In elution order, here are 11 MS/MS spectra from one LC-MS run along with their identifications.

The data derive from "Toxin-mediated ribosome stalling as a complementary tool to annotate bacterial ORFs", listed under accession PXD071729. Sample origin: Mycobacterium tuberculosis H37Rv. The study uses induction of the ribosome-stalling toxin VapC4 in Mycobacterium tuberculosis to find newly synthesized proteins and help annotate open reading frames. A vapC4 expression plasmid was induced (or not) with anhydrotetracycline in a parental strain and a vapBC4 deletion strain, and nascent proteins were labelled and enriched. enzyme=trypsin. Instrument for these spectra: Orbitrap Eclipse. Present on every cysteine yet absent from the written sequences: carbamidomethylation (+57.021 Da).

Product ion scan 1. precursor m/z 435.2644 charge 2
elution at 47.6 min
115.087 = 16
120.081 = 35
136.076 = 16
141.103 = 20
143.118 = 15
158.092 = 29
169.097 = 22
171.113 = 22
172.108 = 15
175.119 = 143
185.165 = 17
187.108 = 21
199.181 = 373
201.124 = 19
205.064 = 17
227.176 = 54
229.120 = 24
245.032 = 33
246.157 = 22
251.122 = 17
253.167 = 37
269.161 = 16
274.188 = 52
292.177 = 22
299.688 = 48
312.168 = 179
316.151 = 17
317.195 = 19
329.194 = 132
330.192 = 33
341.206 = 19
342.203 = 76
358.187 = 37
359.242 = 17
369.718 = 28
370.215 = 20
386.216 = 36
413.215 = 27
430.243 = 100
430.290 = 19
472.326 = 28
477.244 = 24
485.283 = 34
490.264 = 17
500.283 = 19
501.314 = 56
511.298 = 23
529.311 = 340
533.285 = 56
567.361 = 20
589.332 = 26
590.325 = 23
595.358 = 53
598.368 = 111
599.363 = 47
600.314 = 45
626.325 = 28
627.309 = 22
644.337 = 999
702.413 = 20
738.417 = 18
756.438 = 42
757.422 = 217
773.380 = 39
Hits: {"IGTPALAAR": 0.90}
Theoretical neutral mass: 868.5131 Da
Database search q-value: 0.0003
Precursor neutral mass: 868.514 Da
Order not shown by the fragments: A5-L6
Fragment matches:
ion	m/z
y1	175.119
y6	598.368
y5	501.314
y6++	299.688
y8	756.438
y1-NH3	158.092
y8-H2O++	369.718
y2	246.157
b2	171.113
y3	317.195
y7-H2O++	341.206
a2	143.118

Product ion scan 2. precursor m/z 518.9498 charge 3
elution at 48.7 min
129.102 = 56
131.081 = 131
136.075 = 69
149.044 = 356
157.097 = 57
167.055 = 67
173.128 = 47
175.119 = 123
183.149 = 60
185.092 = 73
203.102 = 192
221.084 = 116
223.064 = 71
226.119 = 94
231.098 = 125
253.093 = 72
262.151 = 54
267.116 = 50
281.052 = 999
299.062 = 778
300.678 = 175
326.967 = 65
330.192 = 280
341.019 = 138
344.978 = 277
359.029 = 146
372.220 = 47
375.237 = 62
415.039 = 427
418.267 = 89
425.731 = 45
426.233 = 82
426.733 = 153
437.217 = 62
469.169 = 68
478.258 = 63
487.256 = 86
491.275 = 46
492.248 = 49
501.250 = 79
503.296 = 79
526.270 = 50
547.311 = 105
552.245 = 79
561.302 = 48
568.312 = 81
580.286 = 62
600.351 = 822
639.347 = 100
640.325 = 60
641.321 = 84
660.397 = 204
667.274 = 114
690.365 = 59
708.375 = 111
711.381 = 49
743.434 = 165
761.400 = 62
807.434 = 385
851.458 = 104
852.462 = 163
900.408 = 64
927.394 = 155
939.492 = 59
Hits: {"LPQATGASTQPQLSR": 0.90}
Theoretical neutral mass: 1553.8162 Da
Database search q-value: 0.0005
Precursor neutral mass: 1553.828 Da
Order not shown by the fragments: L1-G6, S8-Q10
Fragment matches:
ion	m/z
y5	600.351
y5++	300.678
y1	175.119
b8-H2O	708.375
b7	639.347
b6	568.312
y4	503.296
y3	375.237
a2	183.149
y2	262.151
y6-NH3	711.381
Probably co-isolated: TEM(ox)LETGLK [z=2] - b2 231.098, y4 418.267, y5 547.311, y6 660.397, y7 807.434

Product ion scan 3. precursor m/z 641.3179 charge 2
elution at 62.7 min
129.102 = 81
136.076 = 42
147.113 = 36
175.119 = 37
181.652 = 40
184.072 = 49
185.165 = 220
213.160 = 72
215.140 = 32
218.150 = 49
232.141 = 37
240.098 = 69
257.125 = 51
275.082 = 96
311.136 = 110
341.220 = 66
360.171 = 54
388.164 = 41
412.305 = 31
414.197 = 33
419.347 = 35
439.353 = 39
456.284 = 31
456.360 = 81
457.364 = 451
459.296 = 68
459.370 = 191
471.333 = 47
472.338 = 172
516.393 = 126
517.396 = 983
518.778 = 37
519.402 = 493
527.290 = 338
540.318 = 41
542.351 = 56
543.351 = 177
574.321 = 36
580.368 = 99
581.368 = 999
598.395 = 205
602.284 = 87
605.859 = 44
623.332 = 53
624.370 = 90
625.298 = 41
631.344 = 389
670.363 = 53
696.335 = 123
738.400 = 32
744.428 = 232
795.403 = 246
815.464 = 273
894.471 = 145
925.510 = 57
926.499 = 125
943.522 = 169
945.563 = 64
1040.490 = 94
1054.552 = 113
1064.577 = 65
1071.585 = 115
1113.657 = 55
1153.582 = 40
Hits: {"GCGLVVATYEGR": 0.90}
Theoretical neutral mass: 1280.6183 Da
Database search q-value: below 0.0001
Precursor neutral mass: 1280.621 Da
Order not shown by the fragments: G1-C2, T8-E10
Fragment matches:
ion	m/z
y7	795.403
y8	894.471
y6	696.335
b3	275.082
y10	1064.577
a4	360.171
imm. Y	136.076
y5	625.298
b4	388.164
y1	175.119
y2	232.141

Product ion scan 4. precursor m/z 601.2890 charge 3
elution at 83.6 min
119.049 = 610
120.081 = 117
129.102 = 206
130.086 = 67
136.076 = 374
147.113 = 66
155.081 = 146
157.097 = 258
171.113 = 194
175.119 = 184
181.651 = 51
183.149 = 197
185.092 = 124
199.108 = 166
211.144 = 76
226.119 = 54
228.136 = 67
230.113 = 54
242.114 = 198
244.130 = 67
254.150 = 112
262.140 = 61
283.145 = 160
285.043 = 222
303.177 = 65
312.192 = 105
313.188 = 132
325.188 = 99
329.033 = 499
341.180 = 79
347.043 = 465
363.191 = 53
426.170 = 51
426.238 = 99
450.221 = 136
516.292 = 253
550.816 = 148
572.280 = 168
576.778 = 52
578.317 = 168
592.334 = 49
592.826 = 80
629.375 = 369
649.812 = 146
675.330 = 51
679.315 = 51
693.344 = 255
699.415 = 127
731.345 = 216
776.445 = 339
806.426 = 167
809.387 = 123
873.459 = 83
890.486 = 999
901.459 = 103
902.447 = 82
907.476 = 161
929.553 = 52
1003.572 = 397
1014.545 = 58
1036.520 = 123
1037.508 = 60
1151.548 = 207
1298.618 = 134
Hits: {"SPGVYFDETIDKSTDK": 0.99}
Theoretical neutral mass: 1800.8418 Da
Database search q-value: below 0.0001
Precursor neutral mass: 1800.845 Da
Order not shown by the fragments: none
Fragment matches:
ion	m/z
imm. Y	136.076
a2	157.097
y6	693.344
y12++	731.345
y10	1151.548
y1-H2O	129.102
b3	242.114
y15+++	572.280
y5	578.317
y7	806.426
y8	907.476
y11++	649.812
y4	450.221
y11	1298.618
a4	313.188
b2	185.092
y9	1036.520
y14++	809.387
imm. F	120.081
internal PGV	254.150
b4	341.180
y1-NH3	130.086
y2-H2O	244.130
y1	147.113
y2	262.140
y3	363.191
y6-H2O	675.330
internal YFD	426.170
internal PGVYFD	679.315
Probably co-isolated: TPINFINVQR [z=2] - y1 175.119, b2 199.108, y2 303.177, b3 312.192, b4 426.238, y4 516.292, y5 629.375, y6 776.445, y7 890.486, y8 1003.572

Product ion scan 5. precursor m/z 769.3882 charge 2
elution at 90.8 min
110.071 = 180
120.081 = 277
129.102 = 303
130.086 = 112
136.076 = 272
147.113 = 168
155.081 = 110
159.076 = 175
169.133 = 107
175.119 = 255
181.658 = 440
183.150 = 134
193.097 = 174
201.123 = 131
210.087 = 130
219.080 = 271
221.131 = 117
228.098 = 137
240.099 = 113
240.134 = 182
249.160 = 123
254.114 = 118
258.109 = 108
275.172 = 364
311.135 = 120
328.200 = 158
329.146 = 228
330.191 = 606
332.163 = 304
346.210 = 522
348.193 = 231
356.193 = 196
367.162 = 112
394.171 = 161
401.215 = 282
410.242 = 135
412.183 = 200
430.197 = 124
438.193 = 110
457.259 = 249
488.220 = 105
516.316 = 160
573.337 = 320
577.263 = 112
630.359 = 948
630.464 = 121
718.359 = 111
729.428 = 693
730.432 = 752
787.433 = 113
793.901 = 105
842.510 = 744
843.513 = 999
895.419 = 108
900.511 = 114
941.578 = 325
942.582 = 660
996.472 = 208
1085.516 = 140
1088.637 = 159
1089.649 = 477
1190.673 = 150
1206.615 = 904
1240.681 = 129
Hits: {"M(ox)ALPLTGYLNSEGR": 0.90}
Theoretical neutral mass: 1536.7606 Da
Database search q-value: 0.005
Precursor neutral mass: 1536.762 Da
Order not shown by the fragments: M1-A2, P4-L5, G7-G13
Fragment matches:
ion	m/z
y11	1206.615
b3	332.163
imm. Y	136.076
b2	219.080
y1	175.119
y9	996.472
b2-CH4SO	155.081
y8	895.419
Probably co-isolated: ASSTTFVIVGGGLAGAK [z=2] - y1 147.113, b2 159.076, y3 275.172, y4 346.210, y6 516.316, y7 573.337, y8 630.359, y9 729.428, y10 842.510, y11 941.578

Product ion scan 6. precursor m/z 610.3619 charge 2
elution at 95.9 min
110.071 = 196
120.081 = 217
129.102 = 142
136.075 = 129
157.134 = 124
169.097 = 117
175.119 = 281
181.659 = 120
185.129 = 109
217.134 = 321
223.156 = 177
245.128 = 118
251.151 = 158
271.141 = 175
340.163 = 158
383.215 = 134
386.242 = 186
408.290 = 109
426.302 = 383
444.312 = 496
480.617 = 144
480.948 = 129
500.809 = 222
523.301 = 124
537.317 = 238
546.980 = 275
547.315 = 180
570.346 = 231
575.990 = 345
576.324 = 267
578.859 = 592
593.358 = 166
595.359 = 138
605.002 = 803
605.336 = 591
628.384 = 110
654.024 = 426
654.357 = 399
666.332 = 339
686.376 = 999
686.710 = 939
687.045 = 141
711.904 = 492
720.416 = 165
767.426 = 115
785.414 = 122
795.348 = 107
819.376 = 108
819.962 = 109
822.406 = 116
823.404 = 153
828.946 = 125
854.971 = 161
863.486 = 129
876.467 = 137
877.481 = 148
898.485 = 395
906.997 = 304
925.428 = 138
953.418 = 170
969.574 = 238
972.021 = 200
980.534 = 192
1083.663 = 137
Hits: {"HLEVIALTPAR": 0.90}
Theoretical neutral mass: 1218.7085 Da
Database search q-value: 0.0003
Precursor neutral mass: 1218.709 Da
Order not shown by the fragments: H1-L2, E3-I5, A6-A10
Fragment matches:
ion	m/z
y1	175.119
y9	969.574
imm. H	110.071
a2	223.156
b2	251.151
b10++	523.301
y6	628.384
Probably co-isolated: RFDGFGDSAPIPADHAR [z=3] - y3 383.215, y6 666.332, b7 795.348, y8 876.467, b9 953.418

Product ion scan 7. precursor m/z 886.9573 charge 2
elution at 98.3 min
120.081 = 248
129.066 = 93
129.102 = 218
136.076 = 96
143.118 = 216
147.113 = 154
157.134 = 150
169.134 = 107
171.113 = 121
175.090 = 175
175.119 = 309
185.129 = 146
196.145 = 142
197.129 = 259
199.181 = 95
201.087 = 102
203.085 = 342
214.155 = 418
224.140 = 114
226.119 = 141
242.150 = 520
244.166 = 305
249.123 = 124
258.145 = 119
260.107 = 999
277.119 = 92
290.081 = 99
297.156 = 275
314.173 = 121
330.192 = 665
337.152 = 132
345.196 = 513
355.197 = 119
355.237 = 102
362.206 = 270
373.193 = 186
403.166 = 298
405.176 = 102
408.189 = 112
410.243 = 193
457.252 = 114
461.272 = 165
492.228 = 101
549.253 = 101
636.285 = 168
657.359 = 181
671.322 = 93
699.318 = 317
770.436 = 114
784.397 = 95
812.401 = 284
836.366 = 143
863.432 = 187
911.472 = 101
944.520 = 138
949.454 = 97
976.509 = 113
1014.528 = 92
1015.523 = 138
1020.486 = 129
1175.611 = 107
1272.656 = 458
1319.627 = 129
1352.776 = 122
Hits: {"MAGLQPAGAICEIVSQK": 0.99}
Theoretical neutral mass: 1771.8961 Da
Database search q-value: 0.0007
Precursor neutral mass: 1771.900 Da
Order not shown by the fragments: M1-A2, A7-A9, C11-I13, S15-Q16
Fragment matches:
ion	m/z
b3	260.107
internal AGL	242.150
a4	345.196
y12	1272.656
b2	203.085
internal ICE	403.166
internal QPA	297.156
y3	362.206
y1-H2O	129.102
internal LQPA	410.243
y7	863.432
b4	373.193
a2	175.090
y4	461.272
y1	147.113
internal PAG	226.119
y2-NH3	258.145
y8	976.509
y11	1175.611

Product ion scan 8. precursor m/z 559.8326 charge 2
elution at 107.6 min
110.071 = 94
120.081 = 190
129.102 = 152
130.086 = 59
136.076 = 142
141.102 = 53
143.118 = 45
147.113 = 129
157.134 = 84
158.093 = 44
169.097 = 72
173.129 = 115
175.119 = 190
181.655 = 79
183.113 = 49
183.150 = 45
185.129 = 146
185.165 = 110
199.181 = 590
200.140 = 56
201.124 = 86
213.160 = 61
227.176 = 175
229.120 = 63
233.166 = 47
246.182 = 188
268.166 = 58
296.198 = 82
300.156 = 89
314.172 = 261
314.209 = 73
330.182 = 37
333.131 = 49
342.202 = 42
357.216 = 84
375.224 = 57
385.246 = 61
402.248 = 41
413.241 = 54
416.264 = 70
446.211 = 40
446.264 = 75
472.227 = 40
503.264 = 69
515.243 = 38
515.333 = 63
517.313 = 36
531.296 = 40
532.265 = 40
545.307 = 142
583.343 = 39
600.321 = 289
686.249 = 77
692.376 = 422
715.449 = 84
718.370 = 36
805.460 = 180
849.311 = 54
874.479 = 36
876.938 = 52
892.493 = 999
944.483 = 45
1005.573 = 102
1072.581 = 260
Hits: {"LLSLFEQLR": 0.99}
Theoretical neutral mass: 1117.6495 Da
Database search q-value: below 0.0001
Precursor neutral mass: 1117.651 Da
Order not shown by the fragments: Q7-L8
Fragment matches:
ion	m/z
y7	892.493
a2	199.181
y5	692.376
y1	175.119
imm. F	120.081
y6	805.460
b2	227.176
y4	545.307
internal LS-CO	173.129
y8	1005.573
internal LS	201.124
b3-H2O	296.198
b3	314.209
y3	416.264
internal LS-H2O	183.113
y1-NH3	158.093
y7-H2O	874.479

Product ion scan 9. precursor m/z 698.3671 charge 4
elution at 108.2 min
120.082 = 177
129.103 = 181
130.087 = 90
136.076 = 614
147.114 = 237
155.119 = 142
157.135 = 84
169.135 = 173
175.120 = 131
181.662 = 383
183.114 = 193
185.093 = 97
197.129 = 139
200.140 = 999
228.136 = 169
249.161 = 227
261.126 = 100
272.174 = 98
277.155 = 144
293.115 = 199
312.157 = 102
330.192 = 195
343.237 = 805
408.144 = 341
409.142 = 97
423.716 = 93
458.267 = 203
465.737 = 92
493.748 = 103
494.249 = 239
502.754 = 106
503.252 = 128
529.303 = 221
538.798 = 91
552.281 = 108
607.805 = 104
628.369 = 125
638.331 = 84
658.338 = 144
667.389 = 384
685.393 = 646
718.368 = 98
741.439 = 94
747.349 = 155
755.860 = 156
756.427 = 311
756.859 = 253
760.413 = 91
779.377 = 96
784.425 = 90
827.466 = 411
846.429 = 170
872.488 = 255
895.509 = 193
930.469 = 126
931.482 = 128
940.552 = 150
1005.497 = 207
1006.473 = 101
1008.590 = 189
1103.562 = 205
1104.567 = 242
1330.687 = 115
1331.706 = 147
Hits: {"NLPAGHGLNAQTGVYEDLLAAGVADPVK": 0.90}
Theoretical neutral mass: 2789.4348 Da
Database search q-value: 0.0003
Precursor neutral mass: 2789.439 Da
Order not shown by the fragments: N1-L2, P3-L8, N9-V14, Y15-L18, P26-V27
Fragment matches:
ion	m/z
a2	200.140
y3	343.237
y7	685.393
imm. Y	136.076
y9	827.466
y7-H2O	667.389
internal YED	408.144
y8	756.427
y1	147.114
y5	529.303
y4	458.267
internal YE	293.115
y1-H2O	129.103
internal PV-CO	169.135
b2	228.136
y10	940.552
internal PV	197.129
y6	628.369
b14	1330.687
b13-NH3++	607.805
internal DPV	312.157
b8	760.413
y1-NH3	130.087

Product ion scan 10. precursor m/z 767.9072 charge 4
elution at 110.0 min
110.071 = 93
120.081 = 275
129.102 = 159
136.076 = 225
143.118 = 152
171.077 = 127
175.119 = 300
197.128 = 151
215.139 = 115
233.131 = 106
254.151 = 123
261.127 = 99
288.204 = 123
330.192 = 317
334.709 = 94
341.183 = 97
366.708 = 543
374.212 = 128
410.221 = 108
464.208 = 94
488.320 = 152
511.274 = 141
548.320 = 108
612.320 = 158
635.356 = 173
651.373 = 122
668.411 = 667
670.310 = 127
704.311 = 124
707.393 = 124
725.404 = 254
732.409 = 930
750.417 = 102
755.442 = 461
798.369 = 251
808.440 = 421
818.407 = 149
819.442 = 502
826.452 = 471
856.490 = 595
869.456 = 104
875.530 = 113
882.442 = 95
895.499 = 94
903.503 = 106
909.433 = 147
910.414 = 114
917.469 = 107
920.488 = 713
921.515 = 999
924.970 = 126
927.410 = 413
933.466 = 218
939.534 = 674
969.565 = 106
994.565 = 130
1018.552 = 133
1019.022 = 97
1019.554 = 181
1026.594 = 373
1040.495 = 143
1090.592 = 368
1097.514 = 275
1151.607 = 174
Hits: {"M(ox)LLHTITIPDKEEAQELGLTSPM(ox)SLLR": 0.99}
Theoretical neutral mass: 3067.5934 Da
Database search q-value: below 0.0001
Precursor neutral mass: 3067.600 Da
Order not shown by the fragments: M1-L2, P9-D10, K11-E16, G18-L19, S24-L25
Fragment matches:
ion	m/z
b8-H2O	921.515
y6	732.409
y8	920.488
b8	939.534
y6-CH4SO	668.411
y8-CH4SO	856.490
y6++	366.708
y7	819.442
b7	826.452
y7-CH4SO	755.442
b7-H2O	808.440
y10-CH4SO	1026.594
y10	1090.592
y1	175.119
b6	725.404
b16++	933.466
b10	1151.607
y5	635.356
b5	612.320
y4	488.320
b2-CH4SO	197.128
b4	511.274
b3	374.212
internal PDKEEA	670.310
b6-H2O	707.393
y2	288.204
internal TI	215.139
b5-CH4SO	548.320
y7++	410.221
a2	233.131
b2	261.127
internal PDK	341.183
y6-CH4SO++	334.709
imm. H	110.071

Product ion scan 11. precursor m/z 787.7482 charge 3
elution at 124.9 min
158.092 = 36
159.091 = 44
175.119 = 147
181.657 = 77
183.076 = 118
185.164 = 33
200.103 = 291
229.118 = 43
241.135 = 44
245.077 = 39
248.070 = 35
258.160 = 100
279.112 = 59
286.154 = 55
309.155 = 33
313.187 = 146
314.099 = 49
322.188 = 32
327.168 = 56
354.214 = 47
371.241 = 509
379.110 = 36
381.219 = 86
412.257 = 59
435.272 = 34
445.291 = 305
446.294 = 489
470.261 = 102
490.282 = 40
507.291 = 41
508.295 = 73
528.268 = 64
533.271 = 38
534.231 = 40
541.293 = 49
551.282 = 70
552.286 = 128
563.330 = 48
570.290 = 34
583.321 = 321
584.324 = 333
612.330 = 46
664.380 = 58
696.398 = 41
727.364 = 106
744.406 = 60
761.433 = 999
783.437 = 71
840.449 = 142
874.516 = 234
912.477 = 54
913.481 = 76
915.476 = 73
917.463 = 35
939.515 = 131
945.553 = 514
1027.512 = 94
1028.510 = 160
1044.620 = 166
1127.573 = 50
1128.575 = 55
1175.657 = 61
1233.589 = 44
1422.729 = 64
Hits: {"AQIVEADLVSCMVALPTQLFR": 0.99}
Theoretical neutral mass: 2360.2232 Da
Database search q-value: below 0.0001
Precursor neutral mass: 2360.223 Da
Order not shown by the fragments: A1-Q2, S10-C11
Fragment matches:
ion	m/z
y6	761.433
y8	945.553
b2	200.103
y7	874.516
y9	1044.620
y1	175.119
b3	313.187
b8	840.449
b9	939.515
b2-NH3	183.076
b7	727.364
internal QIVE	470.261
y6++	381.219
y12	1422.729
y10	1175.657
y6-NH3	744.406
b4	412.257
y5	664.380
internal PTQ	327.168
b5	541.293
y4	563.330
b6	612.330
internal VE	229.118
internal SCM	379.110
y1-NH3	158.092
internal SC	248.070
y3	435.272
internal PTQ-H2O	309.155
y2	322.188